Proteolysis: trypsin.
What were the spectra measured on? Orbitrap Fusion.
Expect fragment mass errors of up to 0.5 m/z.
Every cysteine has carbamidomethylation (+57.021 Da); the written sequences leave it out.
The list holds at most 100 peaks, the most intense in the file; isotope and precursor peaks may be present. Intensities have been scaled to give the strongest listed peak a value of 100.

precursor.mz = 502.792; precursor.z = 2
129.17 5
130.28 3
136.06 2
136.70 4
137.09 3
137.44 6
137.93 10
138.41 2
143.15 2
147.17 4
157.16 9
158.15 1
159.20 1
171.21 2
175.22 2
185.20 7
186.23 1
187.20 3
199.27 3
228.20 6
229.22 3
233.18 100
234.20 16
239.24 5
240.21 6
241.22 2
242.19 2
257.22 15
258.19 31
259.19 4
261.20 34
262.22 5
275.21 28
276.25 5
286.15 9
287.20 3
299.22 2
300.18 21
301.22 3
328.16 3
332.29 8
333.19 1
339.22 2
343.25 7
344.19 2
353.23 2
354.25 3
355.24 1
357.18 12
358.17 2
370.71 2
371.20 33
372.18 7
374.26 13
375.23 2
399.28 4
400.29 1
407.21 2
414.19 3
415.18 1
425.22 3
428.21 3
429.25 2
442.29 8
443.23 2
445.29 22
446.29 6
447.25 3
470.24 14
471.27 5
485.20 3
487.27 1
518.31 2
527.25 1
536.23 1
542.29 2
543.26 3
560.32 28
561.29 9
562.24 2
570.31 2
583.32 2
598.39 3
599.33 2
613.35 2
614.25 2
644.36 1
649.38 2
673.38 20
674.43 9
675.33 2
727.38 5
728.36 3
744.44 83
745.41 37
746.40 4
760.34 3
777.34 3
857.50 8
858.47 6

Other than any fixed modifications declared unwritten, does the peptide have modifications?
No.

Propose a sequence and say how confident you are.
FLAIDAVQK
Conf.: high

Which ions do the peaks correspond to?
[(147.17, "y_1+"), (233.18, "a_2+"), (257.22, "y_2-H2O+"), (258.19, "y_2-NH3+"), (261.20, "b_2+"), (275.21, "y_2+"), (332.29, "b_3+"), (357.18, "y_3-NH3+"), (358.17, "y_3-NH3+ isotope"), (374.26, "y_3+"), (375.23, "y_3+ isotope"), (445.29, "y_4+ or b_4+"), (560.32, "y_5+ or b_5+"), (673.38, "y_6+"), (674.43, "y_6+ isotope"), (727.38, "y_7-NH3+"), (728.36, "y_7-NH3+ isotope"), (744.44, "y_7+"), (745.41, "y_7+ isotope"), (857.50, "y_8+")]

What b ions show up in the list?
b2 and b3.